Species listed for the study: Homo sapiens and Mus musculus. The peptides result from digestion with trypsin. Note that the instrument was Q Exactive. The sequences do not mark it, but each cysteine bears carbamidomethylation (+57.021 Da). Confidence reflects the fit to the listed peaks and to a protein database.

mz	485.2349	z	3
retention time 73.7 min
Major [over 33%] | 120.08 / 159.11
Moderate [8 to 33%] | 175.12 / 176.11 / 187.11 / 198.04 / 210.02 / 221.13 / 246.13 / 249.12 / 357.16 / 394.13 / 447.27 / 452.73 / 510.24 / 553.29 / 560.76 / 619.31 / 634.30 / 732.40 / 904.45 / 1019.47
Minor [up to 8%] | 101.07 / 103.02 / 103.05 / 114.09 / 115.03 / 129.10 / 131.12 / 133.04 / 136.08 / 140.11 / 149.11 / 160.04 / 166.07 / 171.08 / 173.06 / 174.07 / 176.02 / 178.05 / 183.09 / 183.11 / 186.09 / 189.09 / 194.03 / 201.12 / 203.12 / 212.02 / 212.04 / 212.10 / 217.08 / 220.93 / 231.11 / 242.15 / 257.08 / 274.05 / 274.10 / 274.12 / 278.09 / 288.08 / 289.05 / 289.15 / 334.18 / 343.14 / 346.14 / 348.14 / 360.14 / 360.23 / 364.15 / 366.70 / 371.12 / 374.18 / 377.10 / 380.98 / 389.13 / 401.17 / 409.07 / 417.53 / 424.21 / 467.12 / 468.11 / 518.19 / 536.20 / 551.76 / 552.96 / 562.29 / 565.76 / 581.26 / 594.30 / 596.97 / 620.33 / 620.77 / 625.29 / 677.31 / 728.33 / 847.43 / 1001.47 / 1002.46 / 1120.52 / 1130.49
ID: SVFTDGDLGDSGKR
Certainty: high
Modifications: none | Chemical formula: C60H96N18O24 | Theoretical neutral mass: 1452.6845 Da | Precursor mass error: -1.1 ppm | Measured neutral mass: 1452.683 Da | Specificity: one end was not made by the enzyme | Residues whose order the peaks leave open: S1-V2, G12-K13
Explained peaks: {"120.08": "Imm-F", "159.11": "a(2)", "173.06": "int. DG", "175.12": "y(1)", "187.11": "b(2)", "189.09": "int. TD-CO", "217.08": "int. TD", "221.13": "int. FT-CO", "231.11": "int. FT-H2O", "249.12": "int. FT", "288.08": "int. DGD", "334.18": "b(3)", "346.14": "int. FTD-H2O", "360.23": "y(3)", "364.15": "int. FTD", "366.70": "y(7)++", "389.13": "int. TDGD", "401.17": "int. DGDL", "424.21": "y(8)++", "447.27": "y(4)", "452.73": "y(9)++", "510.24": "y(10)++", "551.76": "y(11)-H2O++", "560.76": "y(11)++", "562.29": "y(5)", "619.31": "y(6)", "625.29": "y(12)-H2O++", "634.30": "y(12)++", "732.40": "y(7)", "847.43": "y(8)", "904.45": "y(9)", "1019.47": "y(10)", "1120.52": "y(11)"}